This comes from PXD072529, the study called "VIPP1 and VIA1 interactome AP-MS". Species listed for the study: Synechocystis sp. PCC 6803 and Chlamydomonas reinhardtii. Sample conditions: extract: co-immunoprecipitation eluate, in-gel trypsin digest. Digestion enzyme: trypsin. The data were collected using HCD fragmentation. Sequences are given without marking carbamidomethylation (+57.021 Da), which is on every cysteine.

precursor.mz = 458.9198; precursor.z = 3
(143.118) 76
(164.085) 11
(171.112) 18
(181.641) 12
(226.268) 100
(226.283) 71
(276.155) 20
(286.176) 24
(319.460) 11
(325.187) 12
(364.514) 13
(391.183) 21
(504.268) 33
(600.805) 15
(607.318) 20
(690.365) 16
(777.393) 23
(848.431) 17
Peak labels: 276.155 y2; 391.183 y3; 504.268 y4; 690.365 y6; 777.393 y7; 848.431 y8; 171.112 b2; 325.187 b4-H2O; 143.118 a2; 286.176 internal-ATL
What it could be:
#1 AVATLAASSVIDEK - very strong
Error: -1.9 ppm
Intensity explained: 51%
Bond coverage: 7 of 13
Protein match: Signal recognition particle 54 kDa protein (CHLRE_13g569200v5, A8HS79)
Protein positions: 13-26
Precursor neutral mass: 1373.738 Da